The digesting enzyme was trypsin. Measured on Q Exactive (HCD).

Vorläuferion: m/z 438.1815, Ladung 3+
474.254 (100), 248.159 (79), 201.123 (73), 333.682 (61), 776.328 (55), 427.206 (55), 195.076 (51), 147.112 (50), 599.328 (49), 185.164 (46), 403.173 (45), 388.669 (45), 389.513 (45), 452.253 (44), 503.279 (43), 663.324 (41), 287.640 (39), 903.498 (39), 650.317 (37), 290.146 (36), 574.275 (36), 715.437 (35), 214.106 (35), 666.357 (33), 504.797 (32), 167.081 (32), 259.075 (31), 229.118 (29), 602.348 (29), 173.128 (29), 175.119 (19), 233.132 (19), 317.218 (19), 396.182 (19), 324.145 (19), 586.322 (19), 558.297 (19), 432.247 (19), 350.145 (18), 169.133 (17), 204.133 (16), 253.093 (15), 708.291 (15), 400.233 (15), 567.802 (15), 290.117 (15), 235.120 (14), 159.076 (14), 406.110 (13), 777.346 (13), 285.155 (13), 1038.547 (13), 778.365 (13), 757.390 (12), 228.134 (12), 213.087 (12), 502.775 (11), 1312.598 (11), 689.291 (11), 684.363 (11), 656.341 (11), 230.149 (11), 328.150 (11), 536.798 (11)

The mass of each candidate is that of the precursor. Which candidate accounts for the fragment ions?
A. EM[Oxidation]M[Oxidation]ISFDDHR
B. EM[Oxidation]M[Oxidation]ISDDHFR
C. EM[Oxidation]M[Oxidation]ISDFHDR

Best fit: C

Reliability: 99%
Fragment ions:
  175.119 y1
  290.146 y2
  427.206 y3
  214.106 y3^2+
  574.275 y4
  287.640 y4^2+
  689.291 y5
  776.328 y6
  388.669 y6^2+
  213.087 b2-CH4SO
  259.075 b2-H2O
  406.110 b3-H2O